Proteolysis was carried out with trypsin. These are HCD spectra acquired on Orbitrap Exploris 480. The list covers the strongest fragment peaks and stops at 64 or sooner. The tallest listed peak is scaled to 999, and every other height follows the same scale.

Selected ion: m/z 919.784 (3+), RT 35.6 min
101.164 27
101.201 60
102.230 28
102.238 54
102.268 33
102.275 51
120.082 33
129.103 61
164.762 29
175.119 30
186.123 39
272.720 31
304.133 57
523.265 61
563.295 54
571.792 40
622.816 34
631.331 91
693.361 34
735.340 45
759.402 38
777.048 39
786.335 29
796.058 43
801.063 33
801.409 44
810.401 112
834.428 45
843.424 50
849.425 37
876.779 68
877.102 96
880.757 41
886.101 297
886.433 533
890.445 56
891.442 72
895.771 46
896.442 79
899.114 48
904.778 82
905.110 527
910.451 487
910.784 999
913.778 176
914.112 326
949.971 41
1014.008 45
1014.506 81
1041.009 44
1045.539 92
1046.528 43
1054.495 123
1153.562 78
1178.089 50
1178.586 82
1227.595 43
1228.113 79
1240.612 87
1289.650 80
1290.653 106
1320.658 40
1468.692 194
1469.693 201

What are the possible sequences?
VGM[+15.9949]VFQRPNPFPMSVYDNVAYGPR (firm)

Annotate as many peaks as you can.
914.112 [precursor-NH3³⁺], 1469.693 [y13 13C], 1468.692 [y13], 913.778 [precursor-H2O³⁺], 1054.495 [y9], 1290.653 [b11 13C], 1045.539 [b9], 1240.612 [y11], 1178.586 [y20²⁺ 13C], 1289.650 [b11], 1153.562 [y10], 891.442 [y8], 523.265 [b9²⁺], 129.103 [a2], 304.133 [b3], 563.295 [y5], 1178.089 [y20²⁺], 843.424 [b15-H2O²⁺], 834.428 [b7], 1227.595 [y21²⁺], 571.792 [b10²⁺], 120.082 [immonium F], 175.119 [y1]